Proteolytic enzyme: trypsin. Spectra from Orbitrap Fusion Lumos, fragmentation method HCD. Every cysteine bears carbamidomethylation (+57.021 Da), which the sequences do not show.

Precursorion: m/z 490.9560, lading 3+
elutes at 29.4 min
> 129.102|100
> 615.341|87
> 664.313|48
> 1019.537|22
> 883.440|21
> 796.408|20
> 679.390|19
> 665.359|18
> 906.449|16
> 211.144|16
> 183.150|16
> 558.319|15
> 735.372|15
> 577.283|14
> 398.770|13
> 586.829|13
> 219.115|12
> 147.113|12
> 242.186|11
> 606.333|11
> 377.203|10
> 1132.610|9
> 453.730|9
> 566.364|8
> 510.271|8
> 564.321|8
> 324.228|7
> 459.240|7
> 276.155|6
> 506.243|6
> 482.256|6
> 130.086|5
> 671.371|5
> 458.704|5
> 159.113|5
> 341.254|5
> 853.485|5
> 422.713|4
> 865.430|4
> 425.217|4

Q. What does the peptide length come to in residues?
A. 12 residues long.

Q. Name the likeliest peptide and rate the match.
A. IKPLLK[GG]SAETEK (99%)

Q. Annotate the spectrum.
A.
- y1-H2O, 129.102
- y1-NH3, 130.086
- y1, 147.113
- int. PL-CO, 183.150
- int. PL, 211.144
- b2, 242.186
- y2, 276.155
- int. PLL, 324.228
- y3, 377.203
- y7++, 453.730
- y4, 506.243
- y8++, 510.271
- int. PLLK[GG], 566.364
- y5, 577.283
- y10-H2O++, 606.333
- y10++, 615.341
- y6, 664.313
- y11++, 679.390
- y7, 906.449
- y8, 1019.537
- y9, 1132.610